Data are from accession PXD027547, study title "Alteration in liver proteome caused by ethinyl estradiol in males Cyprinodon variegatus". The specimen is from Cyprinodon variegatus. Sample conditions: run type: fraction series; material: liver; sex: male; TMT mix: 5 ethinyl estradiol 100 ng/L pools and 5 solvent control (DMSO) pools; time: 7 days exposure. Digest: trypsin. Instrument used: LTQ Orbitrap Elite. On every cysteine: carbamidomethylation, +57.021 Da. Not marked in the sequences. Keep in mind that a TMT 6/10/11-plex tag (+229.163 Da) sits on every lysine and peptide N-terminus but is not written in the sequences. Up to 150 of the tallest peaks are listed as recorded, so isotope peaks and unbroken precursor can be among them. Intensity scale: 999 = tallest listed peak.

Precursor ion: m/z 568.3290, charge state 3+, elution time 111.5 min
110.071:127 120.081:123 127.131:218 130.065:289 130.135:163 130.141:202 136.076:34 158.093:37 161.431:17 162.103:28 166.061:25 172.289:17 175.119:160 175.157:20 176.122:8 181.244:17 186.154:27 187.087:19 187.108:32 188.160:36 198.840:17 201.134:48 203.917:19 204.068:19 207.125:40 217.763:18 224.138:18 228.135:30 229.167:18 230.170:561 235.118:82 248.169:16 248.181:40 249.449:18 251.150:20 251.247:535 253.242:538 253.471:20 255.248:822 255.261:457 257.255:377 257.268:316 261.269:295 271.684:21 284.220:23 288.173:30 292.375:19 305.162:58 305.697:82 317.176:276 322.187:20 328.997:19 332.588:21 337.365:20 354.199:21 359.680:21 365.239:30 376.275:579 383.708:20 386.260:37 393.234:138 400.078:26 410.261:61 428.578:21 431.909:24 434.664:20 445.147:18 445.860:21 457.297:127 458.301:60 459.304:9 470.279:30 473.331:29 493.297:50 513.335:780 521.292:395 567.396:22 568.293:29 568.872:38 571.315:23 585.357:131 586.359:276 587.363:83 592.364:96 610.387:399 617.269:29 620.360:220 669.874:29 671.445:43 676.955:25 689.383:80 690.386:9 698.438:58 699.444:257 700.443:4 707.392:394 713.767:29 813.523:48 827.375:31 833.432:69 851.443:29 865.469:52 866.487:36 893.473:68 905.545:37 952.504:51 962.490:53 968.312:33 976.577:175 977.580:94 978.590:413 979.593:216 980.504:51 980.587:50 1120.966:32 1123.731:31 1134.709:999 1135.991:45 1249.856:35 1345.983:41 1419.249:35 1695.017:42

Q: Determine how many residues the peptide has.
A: Number of residues: 10.

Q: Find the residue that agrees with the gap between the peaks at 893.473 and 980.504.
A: The spacing comes out at 87.031. That corresponds to serine (S), residue mass 87.032.

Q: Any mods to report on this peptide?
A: The answer is no.

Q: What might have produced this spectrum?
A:
1. YQVSWSLPHK (almost certain, 99%)

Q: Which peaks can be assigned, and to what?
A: 376.28 -> y1 +K, 513.34 -> y2 +H, 610.39 -> y3 +P, 305.70 -> y3++, 393.23 -> b1 +Y, 521.29 -> b2 +Q, 620.36 -> b3 +V, 707.39 -> b4 +S, 893.47 -> b5 +W, 980.50 -> b6 +S, 689.38 -> b4-H2O, 962.49 -> b6-H2O, 365.24 -> a1, 493.30 -> a2, 592.36 -> a3, 952.50 -> a6, 110.07 -> imm(H), 136.08 -> imm(Y), 230.17 -> tag ion, 127.13 -> reporter ion, 130.14 -> reporter ion, 130.14 -> reporter ion, 690.39 -> b4-H2O M+1

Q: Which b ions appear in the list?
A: b1, b2, b3, b4, b5 and b6.

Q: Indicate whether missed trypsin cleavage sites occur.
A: No missed cleavages.